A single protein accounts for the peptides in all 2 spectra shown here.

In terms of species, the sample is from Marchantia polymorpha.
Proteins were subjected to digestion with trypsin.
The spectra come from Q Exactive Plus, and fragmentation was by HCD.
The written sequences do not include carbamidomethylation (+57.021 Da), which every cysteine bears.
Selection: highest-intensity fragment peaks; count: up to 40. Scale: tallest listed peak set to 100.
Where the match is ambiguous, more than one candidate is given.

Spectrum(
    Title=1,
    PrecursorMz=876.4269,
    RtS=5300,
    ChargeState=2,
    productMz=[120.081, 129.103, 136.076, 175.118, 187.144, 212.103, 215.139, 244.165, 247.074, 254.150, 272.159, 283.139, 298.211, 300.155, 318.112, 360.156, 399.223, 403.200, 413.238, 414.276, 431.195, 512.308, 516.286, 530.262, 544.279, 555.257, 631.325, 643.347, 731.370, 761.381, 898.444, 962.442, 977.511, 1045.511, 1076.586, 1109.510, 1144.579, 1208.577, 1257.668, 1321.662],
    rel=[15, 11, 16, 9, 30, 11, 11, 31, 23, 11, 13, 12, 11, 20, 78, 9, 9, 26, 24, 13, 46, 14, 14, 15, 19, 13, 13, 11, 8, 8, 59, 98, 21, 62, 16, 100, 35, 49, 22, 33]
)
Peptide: MDAILVFPSM(ox)PEVMR
ID confidence: very high, 98%
Other candidates: nothing close
Peaks accounted for: immonium F = 120.08, y1 = 175.12, b2 = 247.07, int AIL = 298.21, int DAI = 300.16, b3 = 318.11, int EVM = 360.16, a4 = 403.20, int DAIL = 413.24, b4 = 431.20, a5 = 516.29, b5 = 544.28, y9 2+ = 555.26, y5 = 631.33, b6 = 643.35, y8-CH4SO = 898.44, y8 = 962.44, y9-CH4SO = 1045.51, y9 = 1109.51, y10-CH4SO = 1144.58, y10 = 1208.58, y11-CH4SO = 1257.67, y11 = 1321.66

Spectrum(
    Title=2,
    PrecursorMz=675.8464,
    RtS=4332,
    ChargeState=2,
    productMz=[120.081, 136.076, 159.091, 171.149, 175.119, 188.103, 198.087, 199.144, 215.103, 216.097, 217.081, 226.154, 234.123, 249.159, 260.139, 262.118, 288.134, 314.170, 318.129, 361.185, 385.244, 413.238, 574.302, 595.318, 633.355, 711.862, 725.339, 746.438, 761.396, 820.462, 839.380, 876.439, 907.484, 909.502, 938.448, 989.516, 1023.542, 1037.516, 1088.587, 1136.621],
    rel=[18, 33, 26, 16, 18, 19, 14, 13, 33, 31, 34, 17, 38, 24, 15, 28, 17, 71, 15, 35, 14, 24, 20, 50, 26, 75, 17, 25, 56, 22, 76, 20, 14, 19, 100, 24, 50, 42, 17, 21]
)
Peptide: VDVVVNCSGVFR
ID confidence: very high, 99%
Other candidates: nothing close
Peaks accounted for: immonium F = 120.08, y1 = 175.12, b2 = 215.10, b3 = 314.17, a4 = 385.24, b4 = 413.24, y6 = 725.34, y7 = 839.38, y8 = 938.45, y9 = 1037.52

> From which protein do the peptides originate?
magnesium chelatase (AXG93_2210s1010, A0A176VWT1).